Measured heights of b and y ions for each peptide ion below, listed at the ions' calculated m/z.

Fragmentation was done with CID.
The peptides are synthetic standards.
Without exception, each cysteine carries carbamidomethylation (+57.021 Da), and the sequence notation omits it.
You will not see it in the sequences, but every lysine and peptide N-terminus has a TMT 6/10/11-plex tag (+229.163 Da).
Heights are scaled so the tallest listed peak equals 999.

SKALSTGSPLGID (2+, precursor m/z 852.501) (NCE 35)
514.287 150 y_5
523.834 20 b_6++
552.345 30 b_7++
595.861 220 b_8++
601.319 20 y_6
644.387 40 b_9++
658.341 20 y_7
674.460 30 b_2
694.403 20 y_12++
700.929 340 b_10++
729.440 999 b_11++
745.497 80 b_3
759.388 20 y_8
785.982 989 b_12++
858.581 40 b_4
945.613 40 b_5
959.504 10 y_10
1046.661 30 b_6
1103.682 40 b_7
1190.714 280 b_8
1457.873 20 b_11

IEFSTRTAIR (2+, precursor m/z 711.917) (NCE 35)
343.254 333 b_1
359.240 111 y_3
460.288 278 y_4
472.297 999 b_2
476.272 278 y_8++
482.277 55 b_6++
532.801 111 b_7++
540.793 111 y_9++
568.319 111 b_8++
616.389 166 y_5
619.365 278 b_3
624.861 943 b_9++
706.397 111 b_4
804.469 111 y_7
807.445 55 b_5
951.537 777 y_8
963.546 166 b_6
1064.594 166 b_7
1080.580 222 y_9
1135.631 55 b_8
1248.715 943 b_9

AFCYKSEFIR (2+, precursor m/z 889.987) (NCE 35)
288.203 27 y_2
301.207 162 b_1
435.271 378 y_3
448.276 162 b_2
564.314 108 y_4
586.337 189 y_7++
608.306 189 b_3
651.346 243 y_5
666.353 108 y_8++
672.855 486 b_7++
739.887 351 y_9++
746.389 621 b_8++
771.370 189 b_4
802.931 999 b_9++
1008.604 216 y_6
1128.628 162 b_5
1171.667 270 y_7
1215.660 108 b_6
1331.698 324 y_8
1344.702 648 b_7
1478.766 459 y_9
1491.771 243 b_8
1604.855 567 b_9

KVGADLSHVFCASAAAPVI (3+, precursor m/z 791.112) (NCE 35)
328.223 80 y_3
399.260 20 y_4
683.416 30 b_9++
756.951 20 b_10++
836.966 10 b_11++
872.484 30 b_12++
916.000 30 b_13++
929.582 10 b_5
951.519 50 b_14++
987.038 230 b_15++
1022.556 999 b_16++

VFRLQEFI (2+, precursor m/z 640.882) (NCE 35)
279.170 50 y_2
329.239 100 b_1
373.250 20 b_4++
408.213 20 y_3
437.279 100 b_5++
476.307 70 b_2
501.800 440 b_6++
536.271 20 y_4
575.335 999 b_7++
745.492 20 b_4
805.457 30 y_6
873.551 40 b_5
952.525 160 y_7
1002.593 90 b_6
1149.662 20 b_7

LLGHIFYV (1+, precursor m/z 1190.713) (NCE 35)
343.254 32 b_1
428.218 48 y_3
456.338 193 b_2
513.360 274 b_3
541.302 16 y_4
650.419 886 b_4
678.361 32 y_5
735.382 242 y_6
763.503 999 b_5
848.466 242 y_7
910.571 564 b_6
1073.635 274 b_7

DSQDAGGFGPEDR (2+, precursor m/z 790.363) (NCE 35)
290.146 60 y_2
345.197 120 b_1
432.229 30 b_2
516.241 30 y_4
560.288 60 b_3
573.263 70 y_5
574.752 10 y_11++
675.315 979 b_4
720.331 30 y_6
746.352 90 b_5
777.353 40 y_7
803.373 30 b_6
834.374 70 y_8
860.395 70 b_7
905.411 999 y_9
1007.463 170 b_8
1020.438 80 y_10
1064.485 110 b_9
1148.497 20 y_11
1235.529 200 y_12
1290.580 140 b_11
1405.607 240 b_12

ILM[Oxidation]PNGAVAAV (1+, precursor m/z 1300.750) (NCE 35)
456.338 150 b_2
603.374 420 b_3
698.383 260 y_8
700.427 10 b_4
814.469 100 b_5
845.419 40 y_9
871.491 70 b_6
942.528 450 b_7
958.503 50 y_10
1041.596 919 b_8
1112.634 839 b_9
1183.671 999 b_10

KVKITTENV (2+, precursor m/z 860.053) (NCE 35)
566.842 10 y_8++
578.923 120 b_4++
587.428 100 b_1
629.447 120 b_5++
676.351 10 y_6
679.971 80 b_6++
686.497 110 b_2
744.492 619 b_7++
801.513 999 b_8++
1033.609 70 y_7
1043.754 30 b_3
1132.677 90 y_8
1156.839 30 b_4

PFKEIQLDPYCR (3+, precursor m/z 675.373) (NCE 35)
416.278 10 b_3++
480.800 50 b_4++
537.342 50 b_5++
595.266 440 y_4
597.285 30 y_9++
601.371 80 b_6++
657.913 30 b_7++
715.426 999 b_8++
823.377 10 y_6
845.484 10 b_10++
925.500 10 b_11++
951.435 10 y_7

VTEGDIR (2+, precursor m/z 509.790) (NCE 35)
175.119 100 y_1
230.629 70 y_4++
288.203 739 y_2
329.239 60 b_1
430.286 30 b_2
460.251 80 y_4
559.329 100 b_3
589.294 10 y_5
616.350 20 b_4
690.342 80 y_6
731.377 999 b_5
844.461 90 b_6

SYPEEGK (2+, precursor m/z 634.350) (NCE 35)
317.202 240 b_1
376.276 130 y_1
394.721 50 y_5++
433.297 320 y_2
476.253 40 y_6++
480.266 450 b_2
562.340 240 y_3
577.318 40 b_3
691.382 70 y_4
706.361 150 b_4
788.435 999 y_5
835.404 210 b_5
892.425 60 b_6
951.498 190 y_6

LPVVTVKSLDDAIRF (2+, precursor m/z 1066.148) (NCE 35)
343.254 170 b_1
435.271 20 y_3
440.307 20 b_2
506.309 380 y_4
539.375 70 b_3
621.336 450 y_5
638.444 110 b_4
647.372 10 y_9++
696.906 40 y_10++
736.362 90 y_6
739.492 60 b_5
747.430 50 y_11++
755.984 50 b_10++
796.964 90 y_12++
813.498 90 b_11++
838.560 70 b_6
846.498 40 y_13++
849.446 100 y_7
895.025 999 y_14++
905.558 50 b_13++
936.479 140 y_8
983.609 519 b_14++
1195.818 90 b_7
1282.850 50 b_8
1293.736 130 y_9
1392.805 80 y_10
1395.934 30 b_9
1493.853 180 y_11
1510.961 490 b_10
1592.921 70 y_12
1625.988 320 b_11
1691.989 20 y_13
1697.025 10 b_12
1789.042 639 y_14
1810.109 30 b_13